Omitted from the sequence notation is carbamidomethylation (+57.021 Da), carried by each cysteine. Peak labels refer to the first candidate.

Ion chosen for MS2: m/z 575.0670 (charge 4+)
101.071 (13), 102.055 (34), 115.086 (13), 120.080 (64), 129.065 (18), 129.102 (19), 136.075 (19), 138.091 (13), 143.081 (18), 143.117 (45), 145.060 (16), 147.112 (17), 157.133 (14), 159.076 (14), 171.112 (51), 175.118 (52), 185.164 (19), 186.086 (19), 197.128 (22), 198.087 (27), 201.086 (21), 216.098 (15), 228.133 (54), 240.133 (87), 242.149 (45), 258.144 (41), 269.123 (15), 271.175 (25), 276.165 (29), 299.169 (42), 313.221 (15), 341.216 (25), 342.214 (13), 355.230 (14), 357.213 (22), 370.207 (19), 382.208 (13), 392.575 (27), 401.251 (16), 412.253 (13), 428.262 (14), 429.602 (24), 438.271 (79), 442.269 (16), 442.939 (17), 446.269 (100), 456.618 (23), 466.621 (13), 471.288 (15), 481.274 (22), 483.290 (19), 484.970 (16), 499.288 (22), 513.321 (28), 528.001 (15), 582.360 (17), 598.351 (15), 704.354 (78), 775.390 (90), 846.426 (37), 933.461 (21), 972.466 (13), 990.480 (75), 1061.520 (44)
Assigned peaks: y4 (446.269), y7 (775.390), b3-H2O (240.133), y6 (704.354), y10 (990.480), internal-GAV (228.133), y1 (175.118), internal-VA (171.112), internal-VAA (242.149), internal-VA-CO (143.117), y11 (1061.520), internal-GAVA (299.169), b3 (258.144), y8 (846.426), Imm-E (102.055), y2 (276.165), internal-AGS-H2O (198.087), internal-VAAV (341.216), b4 (357.213), b6-H2O (481.274), b6 (499.288), internal-AE (201.086), y9 (933.461), internal-AGG (186.086), internal-GA (129.065), internal-AA (143.081), b2 (145.060), a6 (471.288), b7 (598.351), internal-AGS (216.098), y4-H2O (428.262), internal-SA (159.076), internal-IVAA (355.230), internal-AA-CO (115.086), internal-GA-CO (101.071), y10-H2O (972.466)
Proposed sequence: GSIVAAVIGAVAGGLAGSAAEEGLTR
How sure: 99%
Alternatives: n/a
PTMs: none; Formula: C98H169N29O34; Mass error: +0.1 ppm; Backbone bonds with an ion: 14 of 25; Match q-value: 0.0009; Precursor neutral mass: 2296.239 Da; Stretches of unproven order: G1-S2, I8-L15, G23-L24

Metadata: Protease: trypsin. Spectra were acquired by HCD fragmentation; the instrument was Q Exactive HF.